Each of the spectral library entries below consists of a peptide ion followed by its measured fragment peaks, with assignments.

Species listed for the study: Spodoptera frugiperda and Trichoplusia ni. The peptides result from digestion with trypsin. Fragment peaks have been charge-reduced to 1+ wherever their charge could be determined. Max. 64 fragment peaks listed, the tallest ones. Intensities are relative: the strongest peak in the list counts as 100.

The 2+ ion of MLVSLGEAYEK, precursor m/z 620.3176
110.072 = 9
115.051 = 5
119.049 = 2
120.081 = 7
129.103 = 7 "y1-H2O"
130.050 = 2
130.087 = 4 "y1-NH3"
136.076 = 100 "imm Y"
141.066 = 2
147.113 = 7 "y1"
156.077 = 2
157.109 = 2
158.092 = 2
159.077 = 2
159.113 = 2
172.116 = 18
175.119 = 27
177.102 = 2
183.149 = 2
185.165 = 3
187.072 = 8
187.108 = 3
193.097 = 2
199.181 = 3
201.087 = 2
201.124 = 2
205.098 = 2
207.113 = 67
217.137 = 61 "a2"
221.092 = 5
235.107 = 13
240.135 = 2
244.093 = 5
245.132 = 26 "b2"
258.108 = 7 "int GEA"
258.145 = 6 "y2-H2O"
276.156 = 4 "y2"
278.114 = 5
294.167 = 4
295.149 = 3
301.115 = 2
312.178 = 84
314.156 = 2
315.129 = 2
344.200 = 2 "b3"
427.204 = 6
439.217 = 10 "y3"
458.223 = 2
510.257 = 8 "y4"
556.245 = 7
639.298 = 2 "y5"
696.320 = 9 "y6"
703.315 = 6
743.315 = 2
760.337 = 26
809.404 = 5 "y7"
871.368 = 5
889.379 = 5
896.436 = 12 "y8"
946.401 = 9
986.411 = 4
995.505 = 8 "y9"
1003.423 = 35
1166.485 = 4
Match probability: 0.99

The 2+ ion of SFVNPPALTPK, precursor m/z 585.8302
110.072 = 4
120.081 = 21 "imm F"
129.102 = 6 "y1-H2O"
130.086 = 3 "y1-NH3"
136.076 = 6
147.113 = 6 "y1"
157.061 = 2
157.134 = 3 "int AL-CO"
162.091 = 4
169.097 = 8 "int PA"
175.119 = 5
184.108 = 4 "int NP-CO"
185.128 = 2 "int AL"
185.165 = 2
186.123 = 4 "int VN-CO"
195.113 = 2 "int PP"
197.092 = 5
201.123 = 2
207.113 = 100 "a2"
212.103 = 2 "int NP"
214.119 = 12 "int VN"
219.149 = 4 "int FV-CO"
226.155 = 4 "y2-H2O"
229.117 = 2
235.108 = 63 "b2"
242.114 = 2
244.166 = 24 "y2"
247.144 = 2 "int FV"
266.150 = 7 "int PPA"
282.180 = 4 "int PAL"
286.119 = 2
289.154 = 2
301.187 = 2
316.166 = 3 "b3-H2O"
334.176 = 8 "b3"
345.213 = 9 "y3"
351.239 = 3
365.218 = 4
369.224 = 2
379.234 = 10 "int PPAL"
380.193 = 2 "int NPPA"
383.229 = 5 "int PALT"
403.194 = 2
436.249 = 3
440.287 = 2 "y4-H2O"
452.287 = 4
458.298 = 2 "y4"
462.272 = 10
476.250 = 2
480.282 = 21 "int PPALT"
493.278 = 2
529.334 = 2 "y5"
577.299 = 4
594.331 = 7
608.378 = 2 "y6-H2O"
626.387 = 23 "y6"
679.411 = 3
705.430 = 10 "y7-H2O"
723.439 = 86 "y7"
803.429 = 4
820.463 = 3 "y8-NH3"
837.482 = 13 "y8"
848.450 = 2
936.554 = 4 "y9"
Match probability: 0.99

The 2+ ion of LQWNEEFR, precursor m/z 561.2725
110.072 = 18
112.087 = 3 "imm R-NH3"
115.087 = 3
116.071 = 4
119.082 = 7
120.081 = 37 "imm F"
129.066 = 4
129.102 = 13
130.065 = 6
130.086 = 8
131.118 = 48
132.081 = 3
136.076 = 13
143.118 = 7
147.113 = 13
157.134 = 5
158.092 = 9 "y1-NH3"
159.092 = 15 "imm W"
169.134 = 4
170.060 = 3
175.119 = 35 "y1"
183.055 = 5
183.113 = 4
183.149 = 3
185.165 = 7
187.144 = 8
195.074 = 3
197.129 = 8
201.123 = 7
208.097 = 12
214.154 = 3 "a2"
215.139 = 8
217.081 = 3
225.123 = 19 "b2-NH3"
229.118 = 4
230.113 = 6
233.165 = 2
242.150 = 25 "b2"
243.131 = 2
244.093 = 5 "int NE"
267.115 = 3
270.123 = 6
284.103 = 4
288.203 = 3
301.130 = 4 "int WN"
305.160 = 7 "y2-NH3"
310.174 = 3
312.179 = 8
314.171 = 6
322.187 = 34 "y2"
344.145 = 4
349.171 = 6
373.136 = 3 "int NEE"
430.172 = 3 "int WNE"
451.229 = 12 "y3"
580.272 = 10 "y4"
677.288 = 8 "y5-NH3"
694.315 = 30 "y5"
846.332 = 3
863.368 = 6 "y6-NH3"
880.394 = 100 "y6"
990.445 = 13 "y7-H2O"
991.426 = 19 "y7-NH3"
1008.451 = 6 "y7"
Match probability: 0.99